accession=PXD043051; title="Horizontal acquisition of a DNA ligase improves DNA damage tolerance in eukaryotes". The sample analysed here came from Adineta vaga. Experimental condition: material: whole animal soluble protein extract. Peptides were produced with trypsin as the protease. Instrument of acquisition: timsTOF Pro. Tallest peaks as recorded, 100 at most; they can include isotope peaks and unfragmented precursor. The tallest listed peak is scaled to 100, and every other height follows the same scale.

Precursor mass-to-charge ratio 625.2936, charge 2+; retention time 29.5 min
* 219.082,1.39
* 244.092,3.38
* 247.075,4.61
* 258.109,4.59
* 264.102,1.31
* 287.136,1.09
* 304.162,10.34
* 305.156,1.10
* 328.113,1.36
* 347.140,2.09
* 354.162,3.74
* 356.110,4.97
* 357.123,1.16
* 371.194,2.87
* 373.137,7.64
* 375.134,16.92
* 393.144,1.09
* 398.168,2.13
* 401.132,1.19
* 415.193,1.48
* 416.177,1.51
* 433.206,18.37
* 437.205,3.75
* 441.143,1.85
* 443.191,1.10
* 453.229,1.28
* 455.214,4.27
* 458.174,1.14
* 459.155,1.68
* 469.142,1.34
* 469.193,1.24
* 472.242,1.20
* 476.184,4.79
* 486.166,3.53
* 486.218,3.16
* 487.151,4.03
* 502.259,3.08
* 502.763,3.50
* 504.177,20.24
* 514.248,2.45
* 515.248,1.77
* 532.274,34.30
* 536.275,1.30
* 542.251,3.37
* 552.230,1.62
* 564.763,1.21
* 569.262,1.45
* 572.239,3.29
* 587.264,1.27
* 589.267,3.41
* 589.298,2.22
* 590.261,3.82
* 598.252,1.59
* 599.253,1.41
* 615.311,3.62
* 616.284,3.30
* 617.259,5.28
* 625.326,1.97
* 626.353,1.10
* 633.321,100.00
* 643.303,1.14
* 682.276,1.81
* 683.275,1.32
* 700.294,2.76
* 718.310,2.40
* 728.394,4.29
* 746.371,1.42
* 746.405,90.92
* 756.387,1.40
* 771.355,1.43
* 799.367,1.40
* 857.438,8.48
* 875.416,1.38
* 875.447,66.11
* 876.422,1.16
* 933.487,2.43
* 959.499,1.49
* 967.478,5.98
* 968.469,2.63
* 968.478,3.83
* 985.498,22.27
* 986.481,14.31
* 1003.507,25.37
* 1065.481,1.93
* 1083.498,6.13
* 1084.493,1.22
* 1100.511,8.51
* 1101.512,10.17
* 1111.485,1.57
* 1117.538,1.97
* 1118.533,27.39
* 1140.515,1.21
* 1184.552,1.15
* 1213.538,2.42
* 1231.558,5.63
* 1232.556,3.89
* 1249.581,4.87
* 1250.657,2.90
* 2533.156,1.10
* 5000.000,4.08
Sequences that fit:
* MDQELTVEER (firm)
PTMs: none
Mass error: +5.6 ppm
Intensity explained: 80%
Observed mass: 1248.573 Da
Residues the ladder does not order: E9-R10
Peaks accounted for:
  219.082 a(2)
  244.092 internal DQ
  247.075 b(2)
  258.109 internal QE
  287.136 y(2)-NH3
  304.162 y(2)
  347.140 a(3)
  357.123 b(3)-H2O
  371.194 internal QEL
  373.137 internal DQE
  375.134 b(3)
  415.193 y(3)-H2O
  416.177 y(3)-NH3
  433.206 y(3)
  472.242 internal QELT
  476.184 a(4)
  486.166 b(4)-H2O
  486.218 internal DQEL
  487.151 b(4)-NH3
  502.259 y(8) 2+
  502.763 y(8) 2+ 13C
  504.177 b(4)
  532.274 y(4)
  589.267 a(5)
  615.311 y(5)-H2O
  616.284 p-H2O 2+
  617.259 b(5)
  633.321 y(5)
  700.294 b(6)-H2O
  718.310 b(6)
  728.394 y(6)-H2O
  746.405 y(6)
  799.367 b(7)-H2O
  857.438 y(7)-H2O
  875.447 y(7)
  985.498 y(8)-H2O
  986.481 y(8)-NH3
  1003.507 y(8)
  1101.512 y(9)-NH3
  1118.533 y(9)
  1249.581 p